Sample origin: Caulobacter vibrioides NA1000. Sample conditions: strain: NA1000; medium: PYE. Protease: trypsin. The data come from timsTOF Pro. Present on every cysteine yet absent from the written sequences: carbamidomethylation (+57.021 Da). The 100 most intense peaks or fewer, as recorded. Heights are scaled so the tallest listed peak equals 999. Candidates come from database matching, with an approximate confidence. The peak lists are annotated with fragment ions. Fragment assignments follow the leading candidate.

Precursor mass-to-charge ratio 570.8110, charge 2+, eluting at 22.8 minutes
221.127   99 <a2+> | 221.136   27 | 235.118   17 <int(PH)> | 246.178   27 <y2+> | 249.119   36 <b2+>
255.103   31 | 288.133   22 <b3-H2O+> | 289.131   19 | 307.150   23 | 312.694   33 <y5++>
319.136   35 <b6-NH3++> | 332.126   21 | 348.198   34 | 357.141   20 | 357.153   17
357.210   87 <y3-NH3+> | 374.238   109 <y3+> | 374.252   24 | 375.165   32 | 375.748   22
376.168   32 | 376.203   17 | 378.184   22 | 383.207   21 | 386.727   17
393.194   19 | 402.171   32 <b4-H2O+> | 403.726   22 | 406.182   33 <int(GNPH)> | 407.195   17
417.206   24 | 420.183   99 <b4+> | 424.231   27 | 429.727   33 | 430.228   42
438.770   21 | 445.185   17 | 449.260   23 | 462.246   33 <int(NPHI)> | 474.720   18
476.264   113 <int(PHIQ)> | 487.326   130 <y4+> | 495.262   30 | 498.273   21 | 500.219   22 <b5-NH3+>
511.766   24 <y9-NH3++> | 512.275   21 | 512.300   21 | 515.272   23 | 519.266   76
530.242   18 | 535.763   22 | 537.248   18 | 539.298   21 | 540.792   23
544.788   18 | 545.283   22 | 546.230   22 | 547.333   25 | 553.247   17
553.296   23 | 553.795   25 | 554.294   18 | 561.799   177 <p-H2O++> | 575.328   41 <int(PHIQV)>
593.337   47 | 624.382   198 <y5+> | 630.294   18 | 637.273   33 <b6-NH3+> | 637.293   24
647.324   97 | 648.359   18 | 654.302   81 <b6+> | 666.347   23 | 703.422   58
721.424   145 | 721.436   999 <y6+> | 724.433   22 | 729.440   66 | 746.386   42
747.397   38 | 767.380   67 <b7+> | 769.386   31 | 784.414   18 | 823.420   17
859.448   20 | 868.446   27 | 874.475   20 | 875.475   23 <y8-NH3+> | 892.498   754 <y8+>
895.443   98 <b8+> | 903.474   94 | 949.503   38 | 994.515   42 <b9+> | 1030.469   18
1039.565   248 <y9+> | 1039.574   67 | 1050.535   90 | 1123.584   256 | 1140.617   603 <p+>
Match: TFGNPHIQVK (near certain)
PTMs: none
Chemical formula: C52H81N15O14
Mass error: -1.1 ppm
Matched intensity: 64%
Bond coverage: 8 of 9
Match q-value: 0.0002
Source protein: DUF3126 domain-containing protein (CCNA_02732, A0A0H3C9V5)
Residues whose order the peaks leave open: G3-N4